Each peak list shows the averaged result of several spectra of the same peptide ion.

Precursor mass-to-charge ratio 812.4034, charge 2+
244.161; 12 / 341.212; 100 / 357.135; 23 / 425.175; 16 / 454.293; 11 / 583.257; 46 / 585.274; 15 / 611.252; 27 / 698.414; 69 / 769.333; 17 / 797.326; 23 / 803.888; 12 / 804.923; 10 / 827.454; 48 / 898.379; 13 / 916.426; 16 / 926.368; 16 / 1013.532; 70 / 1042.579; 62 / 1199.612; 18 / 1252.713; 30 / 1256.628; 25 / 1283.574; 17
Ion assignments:
- 244.16: y2 +PK
- 341.21: y3 +P
- 454.29: y4 +L
- 698.41: y6 +PF
- 827.45: y7 +E
- 1013.53: y8 +W
- 1199.61: y9 +W
- 1256.63: y10 +G
- 425.18: b4
- 611.25: b5 +W
- 797.33: b6 +W
- 926.37: b7 +E
- 1283.57: b10 +PFL
- 583.26: a5
- 769.33: a6
- 898.38: a7
- 803.89: precursor-17^2+
Possible sequences:
  YGFGWWEPFLPPK 99%
Chemical formula: C85H106N16O17
Stretches of unproven order: Y1-F3, P8-F9, P12-K13

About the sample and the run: Sample from Zea mays. Which fragmentation method? CID.